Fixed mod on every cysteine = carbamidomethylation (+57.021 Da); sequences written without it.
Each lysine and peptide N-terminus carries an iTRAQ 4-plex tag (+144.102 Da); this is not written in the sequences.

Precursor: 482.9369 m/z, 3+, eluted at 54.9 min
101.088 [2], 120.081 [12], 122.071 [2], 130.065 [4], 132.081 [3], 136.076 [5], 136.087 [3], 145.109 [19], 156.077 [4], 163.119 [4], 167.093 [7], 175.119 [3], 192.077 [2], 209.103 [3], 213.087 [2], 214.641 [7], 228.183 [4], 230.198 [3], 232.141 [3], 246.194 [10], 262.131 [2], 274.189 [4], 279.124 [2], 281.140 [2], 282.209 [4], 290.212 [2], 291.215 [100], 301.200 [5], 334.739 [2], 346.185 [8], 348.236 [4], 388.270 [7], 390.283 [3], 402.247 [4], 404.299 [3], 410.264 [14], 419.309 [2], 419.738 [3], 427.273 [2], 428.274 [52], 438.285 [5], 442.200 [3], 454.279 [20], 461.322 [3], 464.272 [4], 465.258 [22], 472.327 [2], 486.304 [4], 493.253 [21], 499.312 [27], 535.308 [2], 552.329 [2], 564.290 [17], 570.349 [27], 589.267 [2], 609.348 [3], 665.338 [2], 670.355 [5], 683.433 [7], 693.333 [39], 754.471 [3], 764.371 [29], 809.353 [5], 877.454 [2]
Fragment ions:
* 291.215 = y_1
* 428.274 = y_2
* 214.641 = y_2++
* 499.312 = y_3
* 570.349 = y_4
* 683.433 = y_5
* 754.471 = y_6
* 232.141 = b_1
* 346.185 = b_2
* 493.253 = b_3
* 564.290 = b_4
* 693.333 = b_5
* 764.371 = b_6
* 877.454 = b_7
* 274.189 = y_1-NH3
* 410.264 = y_2-H2O
* 465.258 = a_3
* 665.338 = a_5
* 209.103 = internal AH
* 120.081 = imm F
* 145.109 = intact tag
Hits:
1) SNFAEALAAHK (very high)
Modified residues: only the fixed ones
Molecular formula: C59[13C]6H103N17[15N]2O18
Calculated mass: 1445.7870 Da
Share of listed intensity explained: 72%
Cleavages seen: 10 of 10
Protein: Protein disulfide-isomerase (P4HB, P07237)
Protein's organism: Homo sapiens
Neutral mass: 1445.789 Da
Order not shown by the fragments: none

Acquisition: Organism of origin: Homo sapiens. Sample conditions: material: brain vessel tissue; groups in itraq mix: control and three intracranial aneurysm subgroups (pooled). Digestion enzyme: trypsin. Which instrument and fragmentation? LTQ Orbitrap and HCD.